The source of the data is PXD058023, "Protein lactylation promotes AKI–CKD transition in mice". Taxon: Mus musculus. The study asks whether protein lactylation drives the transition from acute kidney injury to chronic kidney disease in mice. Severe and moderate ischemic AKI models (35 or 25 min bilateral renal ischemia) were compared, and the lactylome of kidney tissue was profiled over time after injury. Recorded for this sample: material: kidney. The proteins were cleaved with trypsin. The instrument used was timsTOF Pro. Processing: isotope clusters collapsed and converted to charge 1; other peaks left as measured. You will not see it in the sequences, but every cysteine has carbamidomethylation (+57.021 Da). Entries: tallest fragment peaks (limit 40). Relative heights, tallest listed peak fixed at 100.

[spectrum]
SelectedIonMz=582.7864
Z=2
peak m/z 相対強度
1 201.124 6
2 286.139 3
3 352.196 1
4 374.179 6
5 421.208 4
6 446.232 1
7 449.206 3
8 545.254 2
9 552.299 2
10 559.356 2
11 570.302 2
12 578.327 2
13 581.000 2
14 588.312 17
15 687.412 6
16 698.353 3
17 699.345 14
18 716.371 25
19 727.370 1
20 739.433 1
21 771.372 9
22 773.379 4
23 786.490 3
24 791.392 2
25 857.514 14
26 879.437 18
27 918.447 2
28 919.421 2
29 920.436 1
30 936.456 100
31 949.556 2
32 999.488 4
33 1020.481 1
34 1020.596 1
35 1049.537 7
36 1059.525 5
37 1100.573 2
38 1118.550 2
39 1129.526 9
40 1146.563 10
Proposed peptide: DLGYQK[hydroxyisobutyryl]HAF, 0.90
PTMs: hydroxyisobutyrylation on K6
Formula: C54H77N13O16
Error: -2.5 ppm
Intensity explained: 72%
Bonds covered: 7 of 8
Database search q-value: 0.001
Protein match: Polypeptide N-acetylgalactosaminyltransferase 11 (Galnt11, Q921L8)
Precursor neutral mass: 1163.558 Da
Cleavage: one end was not made by the enzyme
Residues whose order the peaks leave open: H7-A8
Peaks accounted for: 201.12: a2; 286.14: b3; 352.20: K[hydroxyisobutyryl]H internal; 374.18: y3; 421.21: a4; 449.21: b4; 570.30: y4-18; 588.31: y4; 699.35: y5-17; 716.37: y5; 773.38: b6-18; 791.39: b6; 879.44: y6; 919.42: y7-17; 936.46: y7; 999.49: b8; 1049.54: y8